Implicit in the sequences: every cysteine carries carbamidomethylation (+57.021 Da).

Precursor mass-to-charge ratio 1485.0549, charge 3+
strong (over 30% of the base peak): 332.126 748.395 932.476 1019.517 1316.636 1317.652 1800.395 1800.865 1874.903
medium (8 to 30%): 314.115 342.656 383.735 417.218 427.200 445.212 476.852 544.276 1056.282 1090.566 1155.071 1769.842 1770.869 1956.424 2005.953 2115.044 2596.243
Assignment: EMALVYFPSPEIDIDRPAMYPFTPEVQPEASPSPLNYGGK
Match probability: 0.90
Competing matches: none in contention
Modifications: none
Theoretical neutral mass: 4452.1334 Da
Precursor mass error: +2.1 ppm
Matched intensity: 68%
Backbone bonds with an ion: 11 of 39
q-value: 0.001
Taxon: Mytilus edulis
Fragment assignments: [(314.115, "b3-H2O+"), (332.126, "b3+"), (417.218, "a4+"), (427.200, "b4-H2O+"), (445.212, "b4+"), (544.276, "b5+"), (748.395, "y7+"), (932.476, "y9+"), (1019.517, "y10+"), (1090.566, "y11+"), (1316.636, "y13+"), (1769.842, "y17+"), (1800.395, "y33++"), (1800.865, "b32-H2O++"), (2115.044, "y20+")]

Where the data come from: In terms of species, the sample is from Mytilus edulis. Experimental condition: material: digestive gland mitochondria; extract: phosphoprotein enrichment; treatment: hypoxia-reoxygenation (10 min anoxia, 15 min reoxygenation). Digestion: trypsin. Mass spectrometer: Q Exactive.